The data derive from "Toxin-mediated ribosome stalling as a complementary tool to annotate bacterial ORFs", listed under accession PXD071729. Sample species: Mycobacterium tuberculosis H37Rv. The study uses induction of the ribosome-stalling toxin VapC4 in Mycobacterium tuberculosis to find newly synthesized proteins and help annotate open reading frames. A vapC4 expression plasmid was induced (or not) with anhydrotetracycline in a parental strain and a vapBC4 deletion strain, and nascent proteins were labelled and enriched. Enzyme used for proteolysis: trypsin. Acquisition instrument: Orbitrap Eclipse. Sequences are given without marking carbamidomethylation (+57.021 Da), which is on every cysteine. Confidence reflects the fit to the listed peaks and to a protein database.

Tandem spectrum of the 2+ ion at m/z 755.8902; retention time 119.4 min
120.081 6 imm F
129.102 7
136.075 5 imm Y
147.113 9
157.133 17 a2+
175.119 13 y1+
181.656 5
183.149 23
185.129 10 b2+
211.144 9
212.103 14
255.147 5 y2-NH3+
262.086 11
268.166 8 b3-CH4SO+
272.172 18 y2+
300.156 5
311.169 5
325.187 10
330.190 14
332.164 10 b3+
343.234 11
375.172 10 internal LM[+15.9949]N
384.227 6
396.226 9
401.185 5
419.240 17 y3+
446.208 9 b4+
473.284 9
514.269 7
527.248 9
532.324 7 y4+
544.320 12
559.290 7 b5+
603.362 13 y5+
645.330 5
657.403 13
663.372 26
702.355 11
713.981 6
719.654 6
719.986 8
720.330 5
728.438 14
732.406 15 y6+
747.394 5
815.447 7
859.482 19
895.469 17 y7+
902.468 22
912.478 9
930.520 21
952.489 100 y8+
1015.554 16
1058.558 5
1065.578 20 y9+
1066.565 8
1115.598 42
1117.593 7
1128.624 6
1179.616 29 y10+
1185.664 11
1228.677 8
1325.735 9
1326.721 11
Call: ALM[+15.9949]NLGYEALFPR
Confidence: 99%
PTMs: oxidation on M3
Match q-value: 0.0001
Protein: Ribonucleoside-diphosphate reductase subunit beta nrdF2 (nrdF2, P9WH71)
Organism: Mycobacterium tuberculosis
Measured neutral mass: 1509.766 Da